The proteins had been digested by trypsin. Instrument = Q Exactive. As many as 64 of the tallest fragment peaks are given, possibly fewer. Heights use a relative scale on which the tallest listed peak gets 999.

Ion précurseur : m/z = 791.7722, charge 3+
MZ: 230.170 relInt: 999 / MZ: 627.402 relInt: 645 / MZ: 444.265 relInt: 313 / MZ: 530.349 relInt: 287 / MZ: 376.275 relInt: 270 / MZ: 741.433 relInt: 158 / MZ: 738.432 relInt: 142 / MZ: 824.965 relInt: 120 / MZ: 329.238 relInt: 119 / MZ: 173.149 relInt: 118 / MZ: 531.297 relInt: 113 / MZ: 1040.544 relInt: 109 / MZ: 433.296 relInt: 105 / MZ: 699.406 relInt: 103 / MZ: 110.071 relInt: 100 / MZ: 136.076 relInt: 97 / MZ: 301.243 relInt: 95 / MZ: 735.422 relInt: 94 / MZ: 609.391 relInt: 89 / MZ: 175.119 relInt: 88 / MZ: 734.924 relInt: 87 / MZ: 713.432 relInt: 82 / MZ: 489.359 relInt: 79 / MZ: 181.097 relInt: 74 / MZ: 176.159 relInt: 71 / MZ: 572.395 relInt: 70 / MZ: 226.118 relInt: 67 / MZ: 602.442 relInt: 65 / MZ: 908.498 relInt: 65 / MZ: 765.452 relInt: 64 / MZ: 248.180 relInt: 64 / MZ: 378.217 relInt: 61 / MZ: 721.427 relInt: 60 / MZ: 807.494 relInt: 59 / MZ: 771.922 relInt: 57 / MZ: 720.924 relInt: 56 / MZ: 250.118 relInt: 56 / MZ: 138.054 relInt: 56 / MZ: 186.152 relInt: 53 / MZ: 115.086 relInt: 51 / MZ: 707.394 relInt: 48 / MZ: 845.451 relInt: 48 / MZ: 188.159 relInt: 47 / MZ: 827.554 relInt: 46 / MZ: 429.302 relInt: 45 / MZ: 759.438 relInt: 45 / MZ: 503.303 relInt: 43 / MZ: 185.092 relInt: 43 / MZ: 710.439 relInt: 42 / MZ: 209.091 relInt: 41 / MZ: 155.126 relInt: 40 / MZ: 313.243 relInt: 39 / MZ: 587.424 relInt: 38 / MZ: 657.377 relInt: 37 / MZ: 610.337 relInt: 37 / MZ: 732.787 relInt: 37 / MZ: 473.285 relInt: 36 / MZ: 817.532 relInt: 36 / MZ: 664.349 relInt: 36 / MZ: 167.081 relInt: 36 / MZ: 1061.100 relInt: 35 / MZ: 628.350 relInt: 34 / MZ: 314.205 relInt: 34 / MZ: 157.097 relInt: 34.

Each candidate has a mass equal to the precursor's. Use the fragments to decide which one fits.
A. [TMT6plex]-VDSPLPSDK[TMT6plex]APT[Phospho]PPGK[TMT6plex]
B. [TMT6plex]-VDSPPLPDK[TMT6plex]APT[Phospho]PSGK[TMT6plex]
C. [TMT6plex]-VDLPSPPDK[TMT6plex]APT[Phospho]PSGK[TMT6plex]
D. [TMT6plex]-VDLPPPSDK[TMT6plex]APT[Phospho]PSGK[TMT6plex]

Option A.

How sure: very strong
Peak annotations: 230.170 tag ion | 627.402 y4 | 444.265 b2 | 530.349 y3 | 376.275 y1 | 741.433 b5 | 824.965 b12-H3PO4 2+ | 329.238 b1 | 531.297 b3 | 1040.544 b8 | 433.296 y2 | 699.406 b9 2+ | 301.243 a1 | 735.422 b10 2+ 13C | 609.391 y4-H2O | 734.924 b10 2+ | 807.494 y6-H3PO4 | 429.302 internal K[TMT6plex]A | 503.303 a3 | 185.092 internal SP | 710.439 y5-H3PO4 | 657.377 internal PSDK[TMT6plex] | 610.337 b4-H2O | 167.081 internal SP-H2O | 628.350 b4 | 314.205 y4 2+ | 157.097 internal SP-CO